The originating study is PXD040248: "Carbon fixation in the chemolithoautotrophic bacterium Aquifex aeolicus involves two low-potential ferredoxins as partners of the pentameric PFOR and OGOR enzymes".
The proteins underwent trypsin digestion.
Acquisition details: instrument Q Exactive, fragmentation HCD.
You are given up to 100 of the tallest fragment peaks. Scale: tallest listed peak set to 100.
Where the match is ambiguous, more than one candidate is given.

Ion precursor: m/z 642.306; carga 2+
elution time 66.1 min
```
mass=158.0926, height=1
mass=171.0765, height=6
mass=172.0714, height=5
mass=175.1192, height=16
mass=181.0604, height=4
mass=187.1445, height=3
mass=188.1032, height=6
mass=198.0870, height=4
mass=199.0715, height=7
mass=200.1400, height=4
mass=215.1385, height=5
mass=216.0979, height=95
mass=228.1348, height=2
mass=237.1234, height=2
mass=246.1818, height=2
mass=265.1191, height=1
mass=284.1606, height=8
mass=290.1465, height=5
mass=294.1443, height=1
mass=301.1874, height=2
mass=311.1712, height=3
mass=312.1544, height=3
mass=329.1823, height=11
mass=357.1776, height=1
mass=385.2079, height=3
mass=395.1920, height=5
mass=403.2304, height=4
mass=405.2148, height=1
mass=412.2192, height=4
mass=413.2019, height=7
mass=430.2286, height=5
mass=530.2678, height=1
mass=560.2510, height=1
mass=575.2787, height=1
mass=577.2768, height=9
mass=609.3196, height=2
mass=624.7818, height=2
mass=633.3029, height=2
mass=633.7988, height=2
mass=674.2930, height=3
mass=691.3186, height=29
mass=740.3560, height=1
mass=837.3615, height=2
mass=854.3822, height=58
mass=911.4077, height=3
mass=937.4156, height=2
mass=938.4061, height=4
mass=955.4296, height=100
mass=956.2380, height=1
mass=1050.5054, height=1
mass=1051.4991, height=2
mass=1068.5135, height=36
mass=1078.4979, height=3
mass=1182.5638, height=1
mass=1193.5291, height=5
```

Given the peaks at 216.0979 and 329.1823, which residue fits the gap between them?
Observed difference: 113.0844. Matching residue: leucine or isoleucine (L/I). Residue mass: 113.0841.

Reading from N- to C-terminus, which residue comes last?
That is arginine (R).

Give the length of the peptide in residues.
Length: 10 residues.

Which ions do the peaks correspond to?
y1 at 175.1192, y2 at 290.1465, y3 at 403.2304, y4 at 577.2768, y5 at 691.3186, y6 at 854.3822, y7 at 955.4296, y8 at 1068.5135, y9 at 1182.5638, b2 at 216.0979, b3 at 329.1823, b4 at 430.2286, y1-NH3 at 158.0926, y4-NH3 at 560.2510, y5-NH3 at 674.2930, y6-NH3 at 837.3615, y7-H2O at 937.4156, y7-NH3 at 938.4061, y8-H2O at 1050.5054, b2-H2O at 198.0870, b2-NH3 at 199.0715, b3-H2O at 311.1712, b3-NH3 at 312.1544, b4-H2O at 412.2192, b4-NH3 at 413.2019, b5-H2O at 575.2787, a2 at 188.1032, a3 at 301.1874, precursor-H2O^2 at 633.3029, precursor-NH3^2 at 633.7988, IT-CO internal at 187.1445, NI-CO internal at 200.1400, IT internal at 215.1385, NI internal at 228.1348, TY-CO internal at 237.1234, TY internal at 265.1191

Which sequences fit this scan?
TNITYNC[+71.0371]LDR (probable, 90%)

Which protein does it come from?
Propionate--CoA ligase (acs, O67872), residues 78 to 87.

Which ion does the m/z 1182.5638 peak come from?
The peak at m/z 1182.5638 is the ion y9, which here means the last 9 residues (NITYNCLDR), charge 1+.

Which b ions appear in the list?
b2, b3 and b4.

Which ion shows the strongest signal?
What appears at m/z 955.4296 is y7, namely the last 7 residues (TYNCLDR), charge 1+.